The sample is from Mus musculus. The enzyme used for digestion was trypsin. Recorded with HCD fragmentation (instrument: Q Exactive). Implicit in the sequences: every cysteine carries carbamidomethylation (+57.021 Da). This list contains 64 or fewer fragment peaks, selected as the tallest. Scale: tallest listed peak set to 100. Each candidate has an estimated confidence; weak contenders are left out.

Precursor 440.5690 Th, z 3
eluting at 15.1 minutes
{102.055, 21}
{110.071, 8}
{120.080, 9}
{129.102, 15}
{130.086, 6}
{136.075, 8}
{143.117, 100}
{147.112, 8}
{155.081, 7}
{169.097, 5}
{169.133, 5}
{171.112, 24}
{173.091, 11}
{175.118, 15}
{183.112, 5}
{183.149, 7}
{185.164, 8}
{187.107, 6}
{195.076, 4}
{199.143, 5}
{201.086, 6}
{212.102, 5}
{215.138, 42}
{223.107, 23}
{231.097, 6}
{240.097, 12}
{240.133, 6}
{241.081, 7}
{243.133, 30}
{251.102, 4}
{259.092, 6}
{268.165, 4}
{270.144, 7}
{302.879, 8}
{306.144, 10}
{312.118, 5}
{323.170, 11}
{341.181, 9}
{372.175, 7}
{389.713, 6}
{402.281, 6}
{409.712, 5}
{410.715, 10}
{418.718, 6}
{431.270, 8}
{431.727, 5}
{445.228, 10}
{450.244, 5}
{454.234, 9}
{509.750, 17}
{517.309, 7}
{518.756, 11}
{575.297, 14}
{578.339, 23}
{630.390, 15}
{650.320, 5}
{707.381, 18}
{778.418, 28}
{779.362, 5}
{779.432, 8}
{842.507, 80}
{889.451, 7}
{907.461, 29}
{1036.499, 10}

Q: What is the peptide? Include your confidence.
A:
* AVLEEAEFQRK	near certain, 99%

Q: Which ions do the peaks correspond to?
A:
- 102.055: immonium E
- 120.080: immonium F
- 129.102: y1-H2O
- 130.086: y1-NH3
- 143.117: a2
- 147.112: y1
- 171.112: b2
- 173.091: int(EA-CO)
- 201.086: int(EA)
- 215.138: int(LE-CO)
- 231.097: int(EE-CO)
- 241.081: int(EE-H2O)
- 243.133: int(LE)
- 259.092: int(EE)
- 372.175: int(LEE)
- 389.713: y6^2+
- 431.270: y3
- 445.228: y7-H2O^2+
- 454.234: y7^2+
- 509.750: y8-H2O^2+
- 518.756: y8^2+
- 575.297: y9^2+
- 578.339: y4
- 707.381: y5
- 778.418: y6
- 889.451: y7-H2O
- 907.461: y7
- 1036.499: y8